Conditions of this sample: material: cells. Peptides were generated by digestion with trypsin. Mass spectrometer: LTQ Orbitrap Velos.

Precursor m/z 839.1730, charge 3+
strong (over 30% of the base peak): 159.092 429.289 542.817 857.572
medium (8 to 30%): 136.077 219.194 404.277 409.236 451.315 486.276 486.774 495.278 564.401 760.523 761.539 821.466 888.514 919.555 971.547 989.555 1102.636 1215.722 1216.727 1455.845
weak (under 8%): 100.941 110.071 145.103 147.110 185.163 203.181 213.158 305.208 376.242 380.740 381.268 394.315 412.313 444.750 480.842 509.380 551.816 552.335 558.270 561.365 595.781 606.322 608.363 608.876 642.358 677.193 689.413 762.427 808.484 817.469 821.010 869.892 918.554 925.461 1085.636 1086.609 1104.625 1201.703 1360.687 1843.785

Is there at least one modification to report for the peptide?
Yes. To report: an iTRAQ 8-plex tag on the N-terminus and an iTRAQ 8-plex tag on K19.

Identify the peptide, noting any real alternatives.
[iTRAQ8plex]-ALAEAGATIIVGTWPPVLK[iTRAQ8plex]
Posterior probability: 99%
Alternatives: none found

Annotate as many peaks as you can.
159.09 = immonium W, 185.16 = IV-CO internal, 213.16 = IV internal, 429.29 = y5 2+, 451.32 = y1, 564.40 = y2, 689.41 = b4, 760.52 = y4, 817.47 = b6, 857.57 = y5, 888.51 = b7, 971.55 = b8-H2O, 989.56 = b8, 1102.64 = b9, 1215.72 = b10, 1216.73 = b10 isotope

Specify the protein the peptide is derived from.
Enoyl-[acyl-carrier-protein] reductase (NADH) (PTTT1_LOCUS28402, A0A8J9S8F9), residues 30 to 48.

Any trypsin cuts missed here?
None present.